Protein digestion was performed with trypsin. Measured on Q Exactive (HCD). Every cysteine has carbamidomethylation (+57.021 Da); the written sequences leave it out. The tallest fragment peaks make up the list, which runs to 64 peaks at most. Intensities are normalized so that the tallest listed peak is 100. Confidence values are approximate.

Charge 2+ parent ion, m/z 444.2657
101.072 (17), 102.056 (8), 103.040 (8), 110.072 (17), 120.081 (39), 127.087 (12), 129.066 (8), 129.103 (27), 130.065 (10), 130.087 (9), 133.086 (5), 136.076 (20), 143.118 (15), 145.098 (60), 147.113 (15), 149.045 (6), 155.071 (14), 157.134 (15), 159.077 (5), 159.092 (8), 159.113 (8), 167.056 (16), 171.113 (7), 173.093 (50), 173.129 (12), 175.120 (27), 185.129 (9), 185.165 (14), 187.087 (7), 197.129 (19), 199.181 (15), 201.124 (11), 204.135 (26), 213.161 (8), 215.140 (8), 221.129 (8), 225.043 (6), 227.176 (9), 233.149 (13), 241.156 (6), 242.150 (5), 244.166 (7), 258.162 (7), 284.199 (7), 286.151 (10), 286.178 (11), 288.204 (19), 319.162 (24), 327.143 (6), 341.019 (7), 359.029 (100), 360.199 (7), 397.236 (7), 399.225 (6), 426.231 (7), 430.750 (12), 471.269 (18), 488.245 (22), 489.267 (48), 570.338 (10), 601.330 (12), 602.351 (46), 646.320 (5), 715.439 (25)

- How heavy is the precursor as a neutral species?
  886.517 Da [(m/z − 1.00728) × 2].

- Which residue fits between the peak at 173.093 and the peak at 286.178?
  Between the peaks lies a gap of 113.085, matching leucine or isoleucine (L/I), for which the residue mass is 113.084.

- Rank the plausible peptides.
  - TAILGIDGK - 0.99

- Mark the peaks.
  129.103 -> y1-H2O; 130.087 -> y1-NH3; 145.098 -> a2; 147.113 -> y1; 173.093 -> b2; 204.135 -> y2; 284.199 -> int ILG; 286.178 -> b3; 319.162 -> y3; 399.225 -> int LGID; 489.267 -> y5; 602.351 -> y6; 715.439 -> y7